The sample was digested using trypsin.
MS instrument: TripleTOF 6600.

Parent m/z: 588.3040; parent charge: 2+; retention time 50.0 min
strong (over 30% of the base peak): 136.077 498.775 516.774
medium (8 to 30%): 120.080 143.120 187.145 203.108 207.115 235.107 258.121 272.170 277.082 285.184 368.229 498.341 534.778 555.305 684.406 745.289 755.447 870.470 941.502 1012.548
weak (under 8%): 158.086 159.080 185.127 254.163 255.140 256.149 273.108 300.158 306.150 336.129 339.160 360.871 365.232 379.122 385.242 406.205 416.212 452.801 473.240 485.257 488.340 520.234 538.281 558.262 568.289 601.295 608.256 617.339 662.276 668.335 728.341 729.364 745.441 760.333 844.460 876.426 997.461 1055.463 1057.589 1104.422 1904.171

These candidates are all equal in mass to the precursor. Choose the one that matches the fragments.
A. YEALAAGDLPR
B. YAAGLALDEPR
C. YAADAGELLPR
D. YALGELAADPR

The peptide is YAADAGELLPR (C).

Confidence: very strong, 99%
Identified fragments:
y2	272.170
y4	498.341
y6	684.406
y7	755.447
y8	870.470
y9	941.502
y10	1012.548
b2	235.107
b3	306.150
y2-H2O	254.163
y3-NH3	368.229
a2	207.115
internal GEL	300.158
immonium Y	136.077